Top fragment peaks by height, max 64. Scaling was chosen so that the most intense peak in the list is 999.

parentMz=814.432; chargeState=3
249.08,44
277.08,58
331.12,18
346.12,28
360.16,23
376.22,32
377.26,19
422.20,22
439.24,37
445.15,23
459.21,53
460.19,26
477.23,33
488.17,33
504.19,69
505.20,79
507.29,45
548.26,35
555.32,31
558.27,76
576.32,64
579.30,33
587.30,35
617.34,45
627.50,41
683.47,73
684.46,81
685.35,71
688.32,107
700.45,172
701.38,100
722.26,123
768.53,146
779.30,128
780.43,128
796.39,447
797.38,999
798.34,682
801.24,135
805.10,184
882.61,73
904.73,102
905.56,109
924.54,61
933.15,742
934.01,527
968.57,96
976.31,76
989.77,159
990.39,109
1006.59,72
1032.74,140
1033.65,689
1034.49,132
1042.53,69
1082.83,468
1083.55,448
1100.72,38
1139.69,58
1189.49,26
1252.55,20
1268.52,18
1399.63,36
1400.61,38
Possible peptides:
- YLVSLGC(cam)IK(+8)PLC(cam)DLLTVMDSK(+8), 0.99
Chemical formula: C95[13C]12H181N21[15N]4O32S3
Monoisotopic mass: 2440.2751 Da
Intensity explained: 39%
Bond coverage: 13 of 20
Species: Homo sapiens
Fragment assignments: 249.08 a2+, 277.08 b2+, 376.22 b3+, 445.15 b4-H2O+, 488.17 y4+, 558.27 b5-H2O+, 576.32 b5+, 587.30 y5+, 688.32 y6+, 700.45 y12++, 768.53 y13++, 801.24 y7+, 904.73 y15++, 924.54 y16-H2O++, 933.15 y16++, 968.57 b17-H2O++, 989.77 y17++, 1033.65 y18++, 1042.53 b9+, 1082.83 y19++, 1100.72 b19++, 1189.49 y10+, 1252.55 b11+, 1399.63 y12+, 1400.61 y12+ M+1

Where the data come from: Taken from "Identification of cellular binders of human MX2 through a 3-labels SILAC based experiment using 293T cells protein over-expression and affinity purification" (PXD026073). The biological source of the sample is Homo sapiens. Conditions of this sample: strain: 293T; material: cell lysate; extract: streptavidin affinity purification. Proteins were subjected to digestion with trypsin. The measurements were made on LTQ Orbitrap Velos. Fragments were measured at unit resolution, so match them within 0.5 m/z.